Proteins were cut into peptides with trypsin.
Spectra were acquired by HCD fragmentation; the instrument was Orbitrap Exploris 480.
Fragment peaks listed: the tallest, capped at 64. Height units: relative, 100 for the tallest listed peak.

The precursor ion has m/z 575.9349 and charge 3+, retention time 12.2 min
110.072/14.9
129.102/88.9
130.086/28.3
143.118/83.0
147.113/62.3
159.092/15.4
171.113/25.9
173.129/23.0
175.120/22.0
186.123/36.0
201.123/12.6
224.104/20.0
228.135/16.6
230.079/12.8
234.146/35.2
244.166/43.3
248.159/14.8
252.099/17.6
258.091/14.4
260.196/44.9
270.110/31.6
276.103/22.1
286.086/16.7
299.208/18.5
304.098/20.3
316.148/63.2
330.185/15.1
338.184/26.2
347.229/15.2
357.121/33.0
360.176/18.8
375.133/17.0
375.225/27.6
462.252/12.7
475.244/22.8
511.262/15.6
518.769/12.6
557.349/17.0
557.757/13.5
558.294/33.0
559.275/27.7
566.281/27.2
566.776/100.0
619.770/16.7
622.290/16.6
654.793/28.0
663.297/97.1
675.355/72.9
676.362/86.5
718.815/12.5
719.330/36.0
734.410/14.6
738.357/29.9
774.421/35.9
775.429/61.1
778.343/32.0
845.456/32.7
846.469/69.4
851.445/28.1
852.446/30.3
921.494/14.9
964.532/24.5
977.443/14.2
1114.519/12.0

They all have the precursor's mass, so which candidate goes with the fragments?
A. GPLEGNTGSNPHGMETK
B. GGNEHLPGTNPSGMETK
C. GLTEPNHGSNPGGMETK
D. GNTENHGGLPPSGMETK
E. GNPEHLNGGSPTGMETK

Option: C; peptide: GLTEPNHGSNPGGMETK. How many b and y ions match? 2 for A, 3 for B, 10 for C, 3 for D and 2 for E.

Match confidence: almost certain
Peaks accounted for:
* 663.297 = y13(2+)
* 129.102 = y1-18
* 143.118 = a2
* 147.113 = y1
* 244.166 = a3
* 719.330 = y7
* 778.343 = y15(2+)
* 130.086 = y1-17
* 654.793 = y13-17(2+)
* 171.113 = b2
* 360.176 = y7(2+)
* 375.133 = internal-GGME
* 622.290 = y6
* 110.072 = immonium H
* 248.159 = y2
* 977.443 = y10
* 557.757 = y11(2+)
* 718.815 = y14-18(2+)